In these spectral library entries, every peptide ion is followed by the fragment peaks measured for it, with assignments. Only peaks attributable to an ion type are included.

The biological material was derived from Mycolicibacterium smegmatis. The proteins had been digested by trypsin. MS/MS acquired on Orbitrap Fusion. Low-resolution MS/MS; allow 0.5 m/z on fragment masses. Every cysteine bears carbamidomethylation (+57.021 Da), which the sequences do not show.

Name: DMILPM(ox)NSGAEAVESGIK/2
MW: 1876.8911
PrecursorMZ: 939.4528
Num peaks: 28
129.15 17 y1-H2O+
147.09 11 y1+
219.05 36 a2+
229.21 8 b2-H2O+
247.11 100 b2+
343.11 9 b3-NH3+
360.09 53 b3+
360.98 8 b3+ isotope
404.26 15 y4+
473.36 7 b4+
533.34 8 y5+
632.43 16 y6+
654.91 7 y13++
703.52 66 y7+ or y14++
759.98 10 y15++
816.51 7 y16++
832.42 11 y8+
890.52 7 a8+
903.52 11 y9+
960.47 14 y10+
961.58 11 y10+ isotope
1047.55 13 y11+
1048.45 8 y11+ isotope
1161.64 22 y12+
1162.61 6 y12+ isotope
1308.54 5 y13+
1405.68 13 y14+
1406.75 7 y14+ isotope
P(correct): 99%

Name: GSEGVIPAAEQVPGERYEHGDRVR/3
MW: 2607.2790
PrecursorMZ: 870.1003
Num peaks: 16
127.14 3 b2-H2O+
145.07 6 b2+
175.14 7 y1+
313.24 6 b4-H2O+
331.19 8 b4+
402.23 18 a5+
412.13 16 b5-H2O+
430.25 25 y3+ or b5+
525.29 3 b6-H2O+
689.66 48 y18+++
736.14 11 y12++
864.59 9 prec-H2O+++
1003.83 16 b19++
1024.91 100 y18-H2O++ or y18-NH3++
1033.86 89 y18++
1090.44 17 y19++ or b21++
P(correct): 99%